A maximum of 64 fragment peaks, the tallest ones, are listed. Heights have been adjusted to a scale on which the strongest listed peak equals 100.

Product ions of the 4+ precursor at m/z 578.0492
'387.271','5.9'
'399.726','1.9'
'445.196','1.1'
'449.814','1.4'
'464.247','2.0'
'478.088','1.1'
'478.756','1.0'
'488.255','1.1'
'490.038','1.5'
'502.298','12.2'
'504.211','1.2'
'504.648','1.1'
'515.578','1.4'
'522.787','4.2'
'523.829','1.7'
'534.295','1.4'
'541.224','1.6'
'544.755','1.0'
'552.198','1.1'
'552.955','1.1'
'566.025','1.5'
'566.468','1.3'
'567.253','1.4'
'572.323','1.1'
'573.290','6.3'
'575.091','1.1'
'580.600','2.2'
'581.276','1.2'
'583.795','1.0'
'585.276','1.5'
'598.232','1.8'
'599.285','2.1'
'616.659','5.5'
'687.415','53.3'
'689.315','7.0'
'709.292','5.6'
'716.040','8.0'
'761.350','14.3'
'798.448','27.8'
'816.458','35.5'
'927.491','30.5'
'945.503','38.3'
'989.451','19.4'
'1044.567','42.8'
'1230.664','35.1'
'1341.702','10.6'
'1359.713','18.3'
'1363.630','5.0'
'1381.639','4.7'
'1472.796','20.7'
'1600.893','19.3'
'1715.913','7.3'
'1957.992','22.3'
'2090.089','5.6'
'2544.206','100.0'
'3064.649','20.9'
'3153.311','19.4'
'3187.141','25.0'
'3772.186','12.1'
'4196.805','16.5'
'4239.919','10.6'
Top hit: YGIEMDKIESVVEEGKDVLR (very strong, 99%)
Modified residues: none | Chemical formula: C100H165N25O35S | Precursor mass error: +2.4 ppm | Bond coverage: 13 of 19 | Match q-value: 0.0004
Annotated peaks:
387.271: y3
502.298: y4
687.415: y6
816.458: y7
945.503: y8
1044.567: y9
522.787: y9^2
572.323: y10^2
1230.664: y11
1359.713: y12
1472.796: y13
1600.893: y14
1715.913: y15
716.040: y19^3
709.292: b6
798.448: y7-H2O
399.726: y7-H2O^2
927.491: y8-H2O
464.247: y8-H2O^2
1341.702: y12-H2O
1957.992: y17-H2O
488.255: internal MDKI
504.211: internal EMDK

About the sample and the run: Taxonomy: Clostridioides difficile 630. Sample conditions: strain: 630; method: 15N metabolic labelling; ZIC-HILIC fractionation; nanoLC FT-ICR MS/MS. Enzymatic digestion was performed using trypsin.